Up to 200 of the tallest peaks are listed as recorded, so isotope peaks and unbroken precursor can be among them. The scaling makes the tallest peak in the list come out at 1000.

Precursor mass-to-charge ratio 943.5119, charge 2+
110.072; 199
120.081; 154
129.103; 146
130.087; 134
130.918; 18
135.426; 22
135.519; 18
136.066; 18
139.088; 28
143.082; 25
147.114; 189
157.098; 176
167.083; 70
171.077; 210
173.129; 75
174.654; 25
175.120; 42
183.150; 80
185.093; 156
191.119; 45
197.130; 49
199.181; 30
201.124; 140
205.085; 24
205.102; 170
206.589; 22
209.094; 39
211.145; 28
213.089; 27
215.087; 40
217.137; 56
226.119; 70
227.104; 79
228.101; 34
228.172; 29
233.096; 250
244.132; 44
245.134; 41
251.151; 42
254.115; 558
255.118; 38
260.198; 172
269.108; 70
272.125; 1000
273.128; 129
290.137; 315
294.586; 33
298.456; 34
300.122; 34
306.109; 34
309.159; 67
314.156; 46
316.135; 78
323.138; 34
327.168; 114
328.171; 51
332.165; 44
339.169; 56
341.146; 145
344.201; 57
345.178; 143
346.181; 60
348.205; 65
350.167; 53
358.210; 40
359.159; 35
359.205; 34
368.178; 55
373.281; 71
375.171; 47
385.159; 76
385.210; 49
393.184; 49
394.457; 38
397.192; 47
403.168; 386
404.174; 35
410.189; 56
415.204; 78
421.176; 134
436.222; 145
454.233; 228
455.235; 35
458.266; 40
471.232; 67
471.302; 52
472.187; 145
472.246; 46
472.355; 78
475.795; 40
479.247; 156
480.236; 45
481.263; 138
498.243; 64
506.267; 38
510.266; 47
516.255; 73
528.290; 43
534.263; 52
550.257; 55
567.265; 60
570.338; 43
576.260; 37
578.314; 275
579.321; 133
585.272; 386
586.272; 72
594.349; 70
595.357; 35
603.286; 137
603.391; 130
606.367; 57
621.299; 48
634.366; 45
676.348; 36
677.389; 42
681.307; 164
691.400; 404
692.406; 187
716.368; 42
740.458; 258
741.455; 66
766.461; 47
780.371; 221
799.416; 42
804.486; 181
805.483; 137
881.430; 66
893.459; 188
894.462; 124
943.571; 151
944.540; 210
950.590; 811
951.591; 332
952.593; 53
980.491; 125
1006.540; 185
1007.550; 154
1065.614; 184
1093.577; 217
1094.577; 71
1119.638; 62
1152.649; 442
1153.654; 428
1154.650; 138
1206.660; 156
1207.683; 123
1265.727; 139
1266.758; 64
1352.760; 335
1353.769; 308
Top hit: STTMLSISDPIHMVLIK
How sure: almost certain, 99%
Bond coverage: 13 of 16
From protein: Centrosomal protein of 76 kDa (CEP76, Q8TAP6)
Residues: 182-198
Taxon: Homo sapiens
Observed mass: 1885.009 Da
Residues the ladder does not order: S1-T3, P10-I11
Fragment ions: imm. H 110.07; y1-H2O 129.10; y1-NH3 130.09; y1 147.11; b2-H2O 171.08; y2 260.20; b3-H2O 272.13; b3-H2O+i 273.13; b3 290.14; internal SDP 300.12; internal MLS-H2O 314.16; internal TML-H2O 328.17; internal MLS 332.17; internal MVL 344.20; internal TML 346.18; internal PIH 348.21; internal HMV 368.18; y3 373.28; a4 393.18; b4-H2O 403.17; b4-H2O+i 404.17; b4 421.18; y4 472.36; y8^2 475.80; internal PIHM 479.25; internal IHMV 481.26; a5 506.27; b5-H2O 516.26; b5 534.26; internal PIHMV 578.31; internal PIHMV+i 579.32; b6-H2O 603.29; y5 603.39; b6 621.30; internal PIHMVL 691.40; internal PIHMVL+i 692.41; b7-H2O 716.37; y6 740.46; y6+i 741.46; y8 950.59; y8+i 951.59; y8+2i 952.59; y9 1065.61; y10 1152.65; y10+i 1153.65; y10+2i 1154.65; y11 1265.73; y12 1352.76; y12+i 1353.77

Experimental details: The biological source of the sample is Homo sapiens. The data were collected using HCD fragmentation.